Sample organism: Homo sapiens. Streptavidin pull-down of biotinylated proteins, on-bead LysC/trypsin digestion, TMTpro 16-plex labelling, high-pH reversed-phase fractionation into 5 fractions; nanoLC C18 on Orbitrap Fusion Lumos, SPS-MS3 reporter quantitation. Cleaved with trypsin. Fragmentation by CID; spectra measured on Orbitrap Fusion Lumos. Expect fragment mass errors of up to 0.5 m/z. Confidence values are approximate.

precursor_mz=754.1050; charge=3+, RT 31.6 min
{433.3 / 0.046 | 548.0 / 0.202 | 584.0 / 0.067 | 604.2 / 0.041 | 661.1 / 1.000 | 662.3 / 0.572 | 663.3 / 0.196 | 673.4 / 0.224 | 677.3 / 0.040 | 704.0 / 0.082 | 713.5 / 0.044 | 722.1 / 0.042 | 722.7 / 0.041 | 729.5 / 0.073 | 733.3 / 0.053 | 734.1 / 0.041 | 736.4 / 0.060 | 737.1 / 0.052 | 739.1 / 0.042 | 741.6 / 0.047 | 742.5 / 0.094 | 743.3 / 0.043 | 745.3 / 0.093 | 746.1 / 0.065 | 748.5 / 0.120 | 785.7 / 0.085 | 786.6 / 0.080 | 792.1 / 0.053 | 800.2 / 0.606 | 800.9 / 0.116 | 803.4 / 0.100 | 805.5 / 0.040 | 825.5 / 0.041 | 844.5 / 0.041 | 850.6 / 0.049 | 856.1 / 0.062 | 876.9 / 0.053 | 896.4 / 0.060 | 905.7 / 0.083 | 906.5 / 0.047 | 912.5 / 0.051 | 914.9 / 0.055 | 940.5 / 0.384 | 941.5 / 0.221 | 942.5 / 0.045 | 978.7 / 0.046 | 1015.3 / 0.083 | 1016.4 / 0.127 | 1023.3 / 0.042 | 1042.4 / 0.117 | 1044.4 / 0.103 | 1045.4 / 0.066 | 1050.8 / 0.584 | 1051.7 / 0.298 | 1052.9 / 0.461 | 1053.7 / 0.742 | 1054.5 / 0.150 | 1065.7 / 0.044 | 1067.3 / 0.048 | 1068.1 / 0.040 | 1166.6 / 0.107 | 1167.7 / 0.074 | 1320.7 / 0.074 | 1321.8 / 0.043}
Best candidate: [TMTpro]-QQNQHPEK[TMTpro]PGGK[TMTpro]
Chance of being right: 99%
Formula: C80[13C]21H165N23[15N]6O28
Mass error: +1.2 ppm
Intensity explained: 37%
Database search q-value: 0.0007
Species: Homo sapiens
Measured neutral mass: 2259.293 Da
Residues the ladder does not order: Q1-Q2, N3-Q4, P6-E7, P9-G10, G11-K12
Labelled peaks:
m/z 548.0: y5(2+)
m/z 584.0: b7(2+)
m/z 661.1: y7(2+)
m/z 729.5: y8(2+)
m/z 748.5: prec-18(3+)
m/z 800.2: b8(2+)
m/z 803.4: b4
m/z 850.6: y10(2+)
m/z 876.9: b10(2+)
m/z 905.7: b11(2+) or y11-18(2+)
m/z 940.5: b5
m/z 941.5: b5 isotope
m/z 1166.6: b7
m/z 1167.7: b7 isotope
m/z 1320.7: y7
m/z 1321.8: y7 isotope